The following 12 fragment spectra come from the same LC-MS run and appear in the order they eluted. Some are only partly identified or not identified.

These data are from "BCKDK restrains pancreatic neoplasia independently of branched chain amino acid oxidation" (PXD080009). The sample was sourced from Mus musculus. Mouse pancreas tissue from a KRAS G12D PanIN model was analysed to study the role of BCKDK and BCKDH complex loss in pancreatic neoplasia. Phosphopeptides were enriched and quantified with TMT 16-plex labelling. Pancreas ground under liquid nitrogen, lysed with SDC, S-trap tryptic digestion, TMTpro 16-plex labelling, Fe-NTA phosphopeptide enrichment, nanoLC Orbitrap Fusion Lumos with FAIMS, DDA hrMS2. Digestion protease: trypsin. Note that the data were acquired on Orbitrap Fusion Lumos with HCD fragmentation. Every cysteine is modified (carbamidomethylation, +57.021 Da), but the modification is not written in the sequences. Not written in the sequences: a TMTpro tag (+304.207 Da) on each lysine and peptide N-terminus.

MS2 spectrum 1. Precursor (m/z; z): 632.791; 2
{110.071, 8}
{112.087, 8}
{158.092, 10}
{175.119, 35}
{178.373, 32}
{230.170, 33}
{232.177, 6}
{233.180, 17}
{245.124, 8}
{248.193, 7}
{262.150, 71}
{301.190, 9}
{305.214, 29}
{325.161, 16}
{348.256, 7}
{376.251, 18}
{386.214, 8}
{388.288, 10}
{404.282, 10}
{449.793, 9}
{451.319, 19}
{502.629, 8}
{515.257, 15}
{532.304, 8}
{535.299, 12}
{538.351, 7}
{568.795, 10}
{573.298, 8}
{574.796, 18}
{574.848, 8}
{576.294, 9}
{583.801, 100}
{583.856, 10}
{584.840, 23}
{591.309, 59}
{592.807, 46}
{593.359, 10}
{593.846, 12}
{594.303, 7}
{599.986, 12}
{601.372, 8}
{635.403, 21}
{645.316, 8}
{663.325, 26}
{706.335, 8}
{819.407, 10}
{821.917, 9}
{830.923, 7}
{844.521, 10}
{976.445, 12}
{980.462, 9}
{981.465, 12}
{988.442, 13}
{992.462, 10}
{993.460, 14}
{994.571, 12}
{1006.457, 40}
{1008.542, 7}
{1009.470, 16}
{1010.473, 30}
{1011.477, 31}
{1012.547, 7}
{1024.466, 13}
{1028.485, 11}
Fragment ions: 175.119 -> y1 | 262.150 -> y2 | 591.309 -> y5 | 706.335 -> y6 | 158.092 -> y1-NH3 | 245.124 -> y2-NH3 | 573.298 -> y5-H2O | 576.294 -> b3-H3PO4 | 663.325 -> b4-H3PO4 | 583.801 -> precursor-H3PO4++ | 112.087 -> imm R-NH3 | 305.214 -> tag ion
Likeliest peptide: S(+79.97)SDSLESR, probability 0.50; or SS(+79.97)DSLESR, probability 0.45; or SSDS(+79.97)LESR, probability 0.05
Same sequence; the site is what is uncertain.
Species: Mus musculus

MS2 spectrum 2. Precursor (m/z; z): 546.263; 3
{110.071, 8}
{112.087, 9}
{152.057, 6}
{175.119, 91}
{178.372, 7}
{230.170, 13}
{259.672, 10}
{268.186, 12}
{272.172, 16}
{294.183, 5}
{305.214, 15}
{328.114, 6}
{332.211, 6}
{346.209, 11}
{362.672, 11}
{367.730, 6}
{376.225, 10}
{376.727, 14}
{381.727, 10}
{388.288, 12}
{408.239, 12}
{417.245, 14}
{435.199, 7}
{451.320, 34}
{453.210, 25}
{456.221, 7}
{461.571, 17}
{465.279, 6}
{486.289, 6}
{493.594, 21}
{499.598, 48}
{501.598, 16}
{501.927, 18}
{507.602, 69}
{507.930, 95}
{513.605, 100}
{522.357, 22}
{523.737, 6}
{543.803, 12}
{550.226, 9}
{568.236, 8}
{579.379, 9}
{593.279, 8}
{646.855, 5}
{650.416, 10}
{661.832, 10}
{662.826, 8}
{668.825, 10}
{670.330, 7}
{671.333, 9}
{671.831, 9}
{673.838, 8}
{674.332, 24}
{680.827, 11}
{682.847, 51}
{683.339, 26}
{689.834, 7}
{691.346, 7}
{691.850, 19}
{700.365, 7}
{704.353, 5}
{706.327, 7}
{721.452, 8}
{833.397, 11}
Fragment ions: 175.119 -> y1 | 453.210 -> y3 | 568.236 -> y4 | 362.672 -> y5++ | 259.672 -> b2++ | 435.199 -> y3-H2O | 550.226 -> y4-H2O | 706.327 -> y5-H2O | 294.183 -> b3-H3PO4++ | 408.239 -> b5-H3PO4++ | 486.289 -> b6-H3PO4++ | 543.803 -> b7-H3PO4++ | 682.847 -> b9-H3PO4++ | 513.605 -> precursor-H3PO4+++ | 112.087 -> imm R-NH3 | 305.214 -> tag ion
Likeliest peptide: GRS(+79.97)IDRDYDR, probability 0.95
Elemental formula: C58[13C]7H107N20[15N]2O25P | Species: Mus musculus | Order taken from the database: G1-R2, S3-D5, Y8-D9

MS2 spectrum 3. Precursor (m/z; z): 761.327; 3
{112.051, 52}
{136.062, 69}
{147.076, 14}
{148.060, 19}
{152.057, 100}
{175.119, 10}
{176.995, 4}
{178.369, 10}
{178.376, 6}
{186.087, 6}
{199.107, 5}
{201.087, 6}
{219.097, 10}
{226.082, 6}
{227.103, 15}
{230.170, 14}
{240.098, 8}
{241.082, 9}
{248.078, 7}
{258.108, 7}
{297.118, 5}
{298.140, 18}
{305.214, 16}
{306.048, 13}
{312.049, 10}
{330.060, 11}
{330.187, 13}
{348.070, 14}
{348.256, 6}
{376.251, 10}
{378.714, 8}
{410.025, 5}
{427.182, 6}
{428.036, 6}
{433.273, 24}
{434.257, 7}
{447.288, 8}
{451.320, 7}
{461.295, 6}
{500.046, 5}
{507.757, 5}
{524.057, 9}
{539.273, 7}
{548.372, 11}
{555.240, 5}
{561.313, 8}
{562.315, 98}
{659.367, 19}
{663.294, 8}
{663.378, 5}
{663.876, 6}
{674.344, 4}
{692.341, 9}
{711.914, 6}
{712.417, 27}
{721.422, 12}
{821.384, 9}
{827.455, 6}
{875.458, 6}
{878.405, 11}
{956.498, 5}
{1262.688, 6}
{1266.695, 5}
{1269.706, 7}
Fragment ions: 148.060 -> y1 | 219.097 -> y2 | 376.251 -> b1 | 447.288 -> b2 | 562.315 -> b3 | 659.367 -> b4 | 827.455 -> b6 | 956.498 -> b7 | 201.087 -> y2-H2O | 258.108 -> y3-H2O | 348.256 -> a1 | 186.087 -> int GGA | 298.140 -> int PAE | 427.182 -> int PEAE | 555.240 -> int PEAEQ | 305.214 -> tag ion
Likeliest peptide: AADPPAENS(+79.97)SAPEAEQGGAE, probability 0.55; or AADPPAENSS(+79.97)APEAEQGGAE, probability 0.35
Same sequence; the site is what is uncertain.
Species: Mus musculus

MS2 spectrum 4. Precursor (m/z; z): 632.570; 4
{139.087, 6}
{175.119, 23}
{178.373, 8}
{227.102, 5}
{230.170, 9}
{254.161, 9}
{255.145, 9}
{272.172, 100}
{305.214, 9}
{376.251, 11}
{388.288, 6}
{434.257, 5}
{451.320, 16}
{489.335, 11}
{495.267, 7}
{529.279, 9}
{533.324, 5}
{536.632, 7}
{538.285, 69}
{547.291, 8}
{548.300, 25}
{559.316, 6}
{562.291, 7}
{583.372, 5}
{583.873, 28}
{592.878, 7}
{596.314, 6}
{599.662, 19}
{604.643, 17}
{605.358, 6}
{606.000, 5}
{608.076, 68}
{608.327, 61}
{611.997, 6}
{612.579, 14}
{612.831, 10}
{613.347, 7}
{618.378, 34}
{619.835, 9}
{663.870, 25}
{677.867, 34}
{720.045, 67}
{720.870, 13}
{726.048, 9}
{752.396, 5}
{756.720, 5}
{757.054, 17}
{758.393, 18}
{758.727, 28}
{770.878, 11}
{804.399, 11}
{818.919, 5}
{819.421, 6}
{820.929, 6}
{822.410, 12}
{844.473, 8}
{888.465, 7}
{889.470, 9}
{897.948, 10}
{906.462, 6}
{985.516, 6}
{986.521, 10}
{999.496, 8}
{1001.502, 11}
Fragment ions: 175.119 -> y1 | 272.172 -> y2 | 376.251 -> b1 | 489.335 -> b2 | 618.378 -> b3 | 844.473 -> b5 | 613.347 -> b8++ | 677.867 -> b9++ | 536.632 -> b11+++ | 611.997 -> b13+++ | 254.161 -> y2-H2O | 255.145 -> y2-NH3 | 495.267 -> y5-H3PO4 | 596.314 -> y6-H3PO4 | 822.410 -> y8-H3PO4 | 538.285 -> y10-H3PO4++ | 906.462 -> y16-H3PO4++ | 608.076 -> precursor-H3PO4++++ | 227.102 -> int EP | 305.214 -> tag ion | 608.327 -> precursor-H3PO4++++ isotope
Likeliest peptide: ALEPEQPREPRPETPGS(+79.97)PR, probability 0.95
Elemental formula: C99[13C]7H173N30[15N]2O37P | Species: Mus musculus | Order taken from the database: P4-E5, Q6-R8, P10-R11, P12-E13, T14-S17

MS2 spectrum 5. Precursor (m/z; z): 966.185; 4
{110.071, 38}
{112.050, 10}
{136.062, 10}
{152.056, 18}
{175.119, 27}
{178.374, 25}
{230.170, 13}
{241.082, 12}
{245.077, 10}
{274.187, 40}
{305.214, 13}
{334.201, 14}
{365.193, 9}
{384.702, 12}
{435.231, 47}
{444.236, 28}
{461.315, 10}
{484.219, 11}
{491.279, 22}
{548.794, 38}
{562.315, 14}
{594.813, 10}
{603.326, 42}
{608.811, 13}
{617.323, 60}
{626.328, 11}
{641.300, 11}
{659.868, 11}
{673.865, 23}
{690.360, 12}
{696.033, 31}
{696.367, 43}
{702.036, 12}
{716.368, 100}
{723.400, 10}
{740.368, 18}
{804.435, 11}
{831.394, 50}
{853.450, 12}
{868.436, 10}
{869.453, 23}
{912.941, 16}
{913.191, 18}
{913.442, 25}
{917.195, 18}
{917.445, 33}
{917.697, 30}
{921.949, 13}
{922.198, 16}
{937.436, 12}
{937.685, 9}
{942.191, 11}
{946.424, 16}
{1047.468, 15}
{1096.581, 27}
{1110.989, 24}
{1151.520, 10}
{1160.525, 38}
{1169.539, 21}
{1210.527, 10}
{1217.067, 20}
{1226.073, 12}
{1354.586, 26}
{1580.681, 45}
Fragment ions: 175.119 -> y1 | 274.187 -> y2 | 716.368 -> y6 | 831.394 -> y7 | 946.424 -> y8 | 1047.468 -> y9 | 1210.527 -> y10 | 1354.586 -> y12 | 1580.681 -> y14 | 461.315 -> b1 | 484.219 -> b5++ | 1110.989 -> y20-H3PO4++ | 1160.525 -> y21-H3PO4++ | 1217.067 -> y22-H3PO4++ | 334.201 -> b3-H3PO4++ | 869.453 -> b5-H3PO4 | 435.231 -> b5-H3PO4++ | 1096.581 -> b7-H3PO4 | 548.794 -> b7-H3PO4++ | 617.323 -> b8-H3PO4++ | 673.865 -> b9-H3PO4++ | 723.400 -> b10-H3PO4++ | 365.193 -> int INH | 110.071 -> imm H | 305.214 -> tag ion
Likeliest peptide: RHS(+79.97)SDINHLVTQGRES(+79.97)PEGSYTDDANQEVR, probability 0.85; or RHSS(+79.97)DINHLVTQGRES(+79.97)PEGSYTDDANQEVR, probability 0.10
Same sequence; the site is what is uncertain.
Elemental formula: C146[13C]7H244N48[15N]2O63P2 | Species: Mus musculus | Order taken from the database: H2-D5, I6-S16, P17-E18, G19-S20, A25-E28

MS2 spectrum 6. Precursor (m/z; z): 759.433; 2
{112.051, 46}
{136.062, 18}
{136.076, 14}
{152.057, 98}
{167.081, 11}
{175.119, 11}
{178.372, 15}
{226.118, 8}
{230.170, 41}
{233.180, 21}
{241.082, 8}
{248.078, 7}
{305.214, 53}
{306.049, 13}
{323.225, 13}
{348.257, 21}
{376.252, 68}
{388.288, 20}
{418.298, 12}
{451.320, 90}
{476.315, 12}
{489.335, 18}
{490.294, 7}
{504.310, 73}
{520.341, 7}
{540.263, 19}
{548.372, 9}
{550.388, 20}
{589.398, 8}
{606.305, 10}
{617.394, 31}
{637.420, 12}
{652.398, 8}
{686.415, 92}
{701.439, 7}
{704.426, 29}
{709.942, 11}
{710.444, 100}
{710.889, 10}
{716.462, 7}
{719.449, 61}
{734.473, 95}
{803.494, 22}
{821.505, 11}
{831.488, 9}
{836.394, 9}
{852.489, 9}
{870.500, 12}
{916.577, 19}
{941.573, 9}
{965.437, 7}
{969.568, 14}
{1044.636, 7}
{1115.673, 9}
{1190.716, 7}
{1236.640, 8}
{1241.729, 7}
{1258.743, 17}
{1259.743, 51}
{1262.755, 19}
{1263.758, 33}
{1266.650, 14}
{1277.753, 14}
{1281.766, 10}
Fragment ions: 451.320 -> y1 | 550.388 -> y2 | 637.420 -> y3 | 734.473 -> y4 | 376.252 -> b1 | 504.310 -> b2 | 617.394 -> b3 | 716.462 -> y4-H2O | 803.494 -> y5-H3PO4 | 916.577 -> y6-H3PO4 | 1044.636 -> y7-H3PO4 | 686.415 -> b4-H3PO4 | 870.500 -> b6-H3PO4 | 969.568 -> b7-H3PO4 | 348.257 -> a1 | 476.315 -> a2 | 589.398 -> a3 | 710.444 -> precursor-H3PO4++ | 305.214 -> tag ion
Likeliest peptide: AQLS(+79.97)PSVK, probability 0.99
Elemental formula: C52[13C]14H115N12[15N]4O21P | Species: Mus musculus | Order taken from the database: none

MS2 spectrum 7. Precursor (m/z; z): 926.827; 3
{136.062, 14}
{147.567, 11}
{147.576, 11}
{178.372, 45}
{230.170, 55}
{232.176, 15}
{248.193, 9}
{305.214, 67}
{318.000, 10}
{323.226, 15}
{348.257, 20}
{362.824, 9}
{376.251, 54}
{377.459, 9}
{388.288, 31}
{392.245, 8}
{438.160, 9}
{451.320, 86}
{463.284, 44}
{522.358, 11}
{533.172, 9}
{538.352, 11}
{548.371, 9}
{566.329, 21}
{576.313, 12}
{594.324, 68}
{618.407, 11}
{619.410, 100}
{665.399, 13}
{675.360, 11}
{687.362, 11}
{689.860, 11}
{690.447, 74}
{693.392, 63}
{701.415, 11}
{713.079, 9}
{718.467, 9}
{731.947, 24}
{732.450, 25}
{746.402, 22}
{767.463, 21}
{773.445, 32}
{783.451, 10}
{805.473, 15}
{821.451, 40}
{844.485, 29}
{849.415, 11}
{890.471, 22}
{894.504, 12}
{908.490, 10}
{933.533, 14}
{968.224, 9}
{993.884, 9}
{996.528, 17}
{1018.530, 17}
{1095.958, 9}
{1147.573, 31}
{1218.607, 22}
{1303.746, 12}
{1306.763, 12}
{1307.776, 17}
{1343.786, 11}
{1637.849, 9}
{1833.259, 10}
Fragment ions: 451.320 -> y1 | 522.358 -> y2 | 619.410 -> y3 | 690.447 -> y4 | 805.473 -> y5 | 933.533 -> y6 | 731.947 -> y8++ | 767.463 -> y9++ | 376.251 -> b1 | 463.284 -> b2 | 594.324 -> b3 | 693.392 -> b4 | 821.451 -> b5 | 576.313 -> b3-H2O | 890.471 -> b6-H3PO4 | 1018.530 -> b7-H3PO4 | 1147.573 -> b8-H3PO4 | 1218.607 -> b9-H3PO4 | 348.257 -> a1 | 566.329 -> a3 | 665.399 -> a4 | 773.445 -> int PKQD | 844.485 -> int PKQDA | 305.214 -> tag ion | 732.450 -> y8++ isotope
Likeliest peptide: ASMVQS(+79.97)QEAPKQDAPAK, probability 0.99
Elemental formula: C98[13C]21H200N25[15N]6O39PS | Species: Mus musculus | Order taken from the database: S6-E8, P10-K11

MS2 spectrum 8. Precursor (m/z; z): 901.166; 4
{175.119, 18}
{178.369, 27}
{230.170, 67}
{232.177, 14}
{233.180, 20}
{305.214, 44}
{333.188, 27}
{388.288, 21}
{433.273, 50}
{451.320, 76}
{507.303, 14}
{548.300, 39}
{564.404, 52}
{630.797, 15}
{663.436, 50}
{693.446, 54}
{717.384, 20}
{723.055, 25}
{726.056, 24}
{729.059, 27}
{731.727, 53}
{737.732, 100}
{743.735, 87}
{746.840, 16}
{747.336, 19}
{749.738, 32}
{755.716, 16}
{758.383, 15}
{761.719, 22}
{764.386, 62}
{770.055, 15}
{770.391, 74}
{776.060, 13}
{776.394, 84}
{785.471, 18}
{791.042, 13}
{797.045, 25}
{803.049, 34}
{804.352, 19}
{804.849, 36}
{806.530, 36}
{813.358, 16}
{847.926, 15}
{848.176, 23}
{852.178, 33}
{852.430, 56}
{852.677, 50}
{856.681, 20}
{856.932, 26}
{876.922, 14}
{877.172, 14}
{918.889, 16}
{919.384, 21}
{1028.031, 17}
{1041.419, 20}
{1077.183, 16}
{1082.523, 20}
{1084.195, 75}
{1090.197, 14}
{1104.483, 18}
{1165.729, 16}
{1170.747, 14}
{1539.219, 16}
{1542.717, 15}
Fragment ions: 451.320 -> y1 | 564.404 -> y2 | 693.446 -> y3 | 806.530 -> y4 | 663.436 -> y6++ | 785.471 -> y8++ | 433.273 -> b1 | 1104.483 -> b8-H3PO4 | 630.797 -> b9-H3PO4++ | 305.214 -> tag ion
Likeliest peptide: QNGS(+79.97)NDSDRYS(+79.97)DNDEDSKIELK, probability 0.30; or QNGSNDS(+79.97)DRYS(+79.97)DNDEDSKIELK, probability 0.20; or QNGS(+79.97)NDSDRY(+79.97)SDNDEDSKIELK, probability 0.20; or QNGSNDS(+79.97)DRY(+79.97)SDNDEDSKIELK, probability 0.05
Same sequence; the site is what is uncertain.

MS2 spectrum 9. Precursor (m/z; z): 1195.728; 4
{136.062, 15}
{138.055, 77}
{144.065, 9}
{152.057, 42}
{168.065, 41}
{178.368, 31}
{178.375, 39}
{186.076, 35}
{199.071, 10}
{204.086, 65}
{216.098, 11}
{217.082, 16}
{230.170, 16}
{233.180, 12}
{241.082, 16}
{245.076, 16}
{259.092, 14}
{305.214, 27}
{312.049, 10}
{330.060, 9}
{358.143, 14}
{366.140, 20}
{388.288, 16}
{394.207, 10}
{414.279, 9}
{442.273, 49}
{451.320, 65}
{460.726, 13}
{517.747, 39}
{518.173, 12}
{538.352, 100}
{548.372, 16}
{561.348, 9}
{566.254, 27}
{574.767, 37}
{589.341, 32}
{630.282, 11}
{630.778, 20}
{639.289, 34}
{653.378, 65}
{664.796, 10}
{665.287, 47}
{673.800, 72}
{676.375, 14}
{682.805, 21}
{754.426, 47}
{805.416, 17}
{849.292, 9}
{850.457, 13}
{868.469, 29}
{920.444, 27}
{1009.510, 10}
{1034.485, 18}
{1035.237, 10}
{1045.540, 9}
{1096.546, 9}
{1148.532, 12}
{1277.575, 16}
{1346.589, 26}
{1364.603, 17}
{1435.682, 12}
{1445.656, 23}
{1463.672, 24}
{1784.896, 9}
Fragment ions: 451.320 -> y1 | 538.352 -> y2 | 653.378 -> y3 | 754.426 -> y4 | 868.469 -> y5 | 442.273 -> b1 | 589.341 -> b2 | 676.375 -> b3 | 805.416 -> b4 | 920.444 -> b5 | 460.726 -> b5++ | 1034.485 -> b6 | 517.747 -> b6++ | 1148.532 -> b7 | 574.767 -> b7++ | 1277.575 -> b8 | 639.289 -> b8++ | 1364.603 -> b9 | 682.805 -> b9++ | 1463.672 -> b10 | 850.457 -> y5-H2O | 1009.510 -> y7-NH3 | 1096.546 -> y8-NH3 | 394.207 -> b4-H2O++ | 566.254 -> b7-NH3++ | 630.282 -> b8-H2O++ | 630.778 -> b8-NH3++ | 1346.589 -> b9-H2O | 673.800 -> b9-H2O++ | 1445.656 -> b10-H2O | 414.279 -> a1 | 561.348 -> a2 | 1435.682 -> a10 | 199.071 -> int SE-H2O | 216.098 -> int NT | 217.082 -> int SE | 245.076 -> int ED | 358.143 -> int PME | 518.173 -> int PMEC | 305.214 -> tag ion
Likeliest peptide: HFSEDNNESVPMECDS(+79.97)FCS(+79.97)DQNESEVESSANTDSK, probability 0.15; or HFSEDNNESVPMECDS(+79.97)FCSDQNES(+79.97)EVESSANTDSK, probability 0.15; or HFSEDNNESVPMECDSFCSDQNESEVES(+79.97)S(+79.97)ANTDSK, probability 0.10; or HFSEDNNESVPMECDSFCS(+79.97)DQNES(+79.97)EVESSANTDSK, probability 0.10
Same sequence; the site is what is uncertain.

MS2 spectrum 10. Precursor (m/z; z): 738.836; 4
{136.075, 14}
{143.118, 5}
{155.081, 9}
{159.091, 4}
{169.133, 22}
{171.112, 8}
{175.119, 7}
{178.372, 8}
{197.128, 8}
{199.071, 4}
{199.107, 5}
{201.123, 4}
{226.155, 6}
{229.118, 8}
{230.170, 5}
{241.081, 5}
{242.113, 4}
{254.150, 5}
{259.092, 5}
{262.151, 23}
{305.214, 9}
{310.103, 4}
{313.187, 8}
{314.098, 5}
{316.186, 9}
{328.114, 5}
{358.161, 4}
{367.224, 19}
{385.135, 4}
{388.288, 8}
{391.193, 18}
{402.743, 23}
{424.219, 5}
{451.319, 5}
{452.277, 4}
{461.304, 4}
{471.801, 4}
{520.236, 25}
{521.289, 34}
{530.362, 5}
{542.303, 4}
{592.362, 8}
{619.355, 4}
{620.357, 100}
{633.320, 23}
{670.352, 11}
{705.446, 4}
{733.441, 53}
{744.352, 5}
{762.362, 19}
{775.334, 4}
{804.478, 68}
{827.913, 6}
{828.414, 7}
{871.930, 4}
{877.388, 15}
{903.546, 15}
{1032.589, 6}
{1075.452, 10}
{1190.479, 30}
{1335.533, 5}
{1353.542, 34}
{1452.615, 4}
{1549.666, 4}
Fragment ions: 175.119 -> y1 | 262.151 -> y2 | 391.193 -> y3 | 520.236 -> y4 | 633.320 -> y5 | 762.362 -> y6 | 877.388 -> y7 | 521.289 -> b2 | 620.357 -> b3 | 733.441 -> b4 | 804.478 -> b5 | 903.546 -> b6 | 1032.589 -> b7 | 744.352 -> y6-H2O | 1075.452 -> y9-H3PO4 | 1190.479 -> y10-H3PO4 | 1353.542 -> y11-H3PO4 | 1452.615 -> y12-H3PO4 | 1549.666 -> y13-H3PO4 | 775.334 -> y13-H3PO4++ | 592.362 -> a3 | 705.446 -> a4 | 143.118 -> int AV-CO | 155.081 -> int GP | 169.133 -> int PV-CO | 171.112 -> int AV | 197.128 -> int PV | 201.123 -> int EV-CO | 229.118 -> int EV | 241.081 -> int EE-H2O | 242.113 -> int SGP | 254.150 -> int GPV | 259.092 -> int EE | 358.161 -> int VEE | 136.075 -> imm Y | 305.214 -> tag ion
Likeliest peptide: SEVIAVEESGPVYDS(+79.97)EDELEESR, probability 0.99
Elemental formula: C115[13C]7H192N27[15N]2O53P | Species: Mus musculus | Order taken from the database: S1-E2, E8-E16

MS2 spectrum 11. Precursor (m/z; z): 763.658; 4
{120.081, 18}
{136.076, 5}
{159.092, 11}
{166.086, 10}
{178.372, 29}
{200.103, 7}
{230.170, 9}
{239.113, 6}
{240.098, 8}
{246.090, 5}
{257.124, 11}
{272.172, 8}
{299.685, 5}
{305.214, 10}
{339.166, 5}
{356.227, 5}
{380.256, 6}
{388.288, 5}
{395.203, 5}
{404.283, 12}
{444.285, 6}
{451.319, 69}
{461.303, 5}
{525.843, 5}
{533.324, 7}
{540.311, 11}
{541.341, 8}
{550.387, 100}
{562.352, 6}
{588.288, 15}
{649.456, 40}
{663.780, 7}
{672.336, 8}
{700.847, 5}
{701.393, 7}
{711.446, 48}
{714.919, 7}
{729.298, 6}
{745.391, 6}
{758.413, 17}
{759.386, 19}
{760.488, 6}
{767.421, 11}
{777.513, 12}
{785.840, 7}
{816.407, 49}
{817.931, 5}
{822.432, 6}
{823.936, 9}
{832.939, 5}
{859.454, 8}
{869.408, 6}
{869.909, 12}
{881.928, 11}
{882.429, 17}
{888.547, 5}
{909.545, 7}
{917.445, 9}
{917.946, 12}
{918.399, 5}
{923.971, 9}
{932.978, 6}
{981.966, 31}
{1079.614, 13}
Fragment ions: 451.319 -> y1 | 550.387 -> y2 | 649.456 -> y3 | 777.513 -> y4 | 404.283 -> b1 | 541.341 -> b2 | 299.685 -> b3++ | 711.446 -> b4 | 356.227 -> b4++ | 909.545 -> b6 | 759.386 -> b12++ | 816.407 -> b13++ | 881.928 -> b14++ | 917.445 -> b15++ | 981.966 -> b16++ | 760.488 -> y4-NH3 | 888.547 -> y5-NH3 | 1079.614 -> b8-H3PO4 | 540.311 -> b8-H3PO4++ | 672.336 -> b10-H2O++ | 700.847 -> b11-H2O++ | 767.421 -> b13-H3PO4++ | 832.939 -> b14-H3PO4++ | 932.978 -> b16-H3PO4++ | 200.103 -> int AQ | 246.090 -> int NM | 257.124 -> int QQ | 305.214 -> tag ion | 882.429 -> b14++ isotope | 917.946 -> b15++ isotope
Likeliest peptide: VHGLPTTS(+79.97)PSGVNMAELAQQVVK, probability 0.80; or VHGLPTT(+79.97)SPSGVNMAELAQQVVK, probability 0.15
Same sequence; the site is what is uncertain.
Species: Mus musculus

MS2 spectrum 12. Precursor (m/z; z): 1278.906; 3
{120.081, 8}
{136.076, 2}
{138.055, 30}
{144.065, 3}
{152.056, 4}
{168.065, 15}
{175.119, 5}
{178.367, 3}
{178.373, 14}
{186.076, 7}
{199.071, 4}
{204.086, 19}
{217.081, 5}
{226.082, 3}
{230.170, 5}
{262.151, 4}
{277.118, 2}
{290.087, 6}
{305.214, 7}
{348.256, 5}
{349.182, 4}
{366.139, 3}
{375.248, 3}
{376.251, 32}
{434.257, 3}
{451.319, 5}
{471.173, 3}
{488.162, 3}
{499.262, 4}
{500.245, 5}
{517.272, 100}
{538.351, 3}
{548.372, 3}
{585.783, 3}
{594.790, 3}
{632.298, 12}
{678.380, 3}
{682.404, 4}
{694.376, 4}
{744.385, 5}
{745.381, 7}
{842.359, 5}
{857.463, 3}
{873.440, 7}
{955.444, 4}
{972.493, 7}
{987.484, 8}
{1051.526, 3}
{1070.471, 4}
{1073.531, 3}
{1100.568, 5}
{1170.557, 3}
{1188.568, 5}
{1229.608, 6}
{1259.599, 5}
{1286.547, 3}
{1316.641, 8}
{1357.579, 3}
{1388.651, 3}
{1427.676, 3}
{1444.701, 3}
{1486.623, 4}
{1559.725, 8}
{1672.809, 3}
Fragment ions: 175.119 -> y1 | 262.151 -> y2 | 349.182 -> y3 | 517.272 -> y5 | 632.298 -> y6 | 745.381 -> y7 | 873.440 -> y8 | 987.484 -> y9 | 1100.568 -> y10 | 1229.608 -> y11 | 1316.641 -> y12 | 1444.701 -> y13 | 1559.725 -> y14 | 1672.809 -> y15 | 376.251 -> b1 | 842.359 -> b5 | 955.444 -> b6 | 1070.471 -> b7 | 1286.547 -> b9 | 1357.579 -> b10 | 1486.623 -> b11 | 499.262 -> y5-H2O | 500.245 -> y5-NH3 | 1427.676 -> y13-NH3 | 744.385 -> b5-H3PO4 | 857.463 -> b6-H3PO4 | 972.493 -> b7-H3PO4 | 1188.568 -> b9-H3PO4 | 1259.599 -> b10-H3PO4 | 1388.651 -> b11-H3PO4 | 348.256 -> a1 | 199.071 -> int DT-H2O | 217.081 -> int DT | 277.118 -> int FE | 120.081 -> imm F | 305.214 -> tag ion
Likeliest peptide: APSS(+79.97)DLDTDAEGDDFELLDQSELNQLDPASSR, probability 0.50; or APS(+79.97)SDLDTDAEGDDFELLDQSELNQLDPASSR, probability 0.45
Same sequence; the site is what is uncertain.
Species: Mus musculus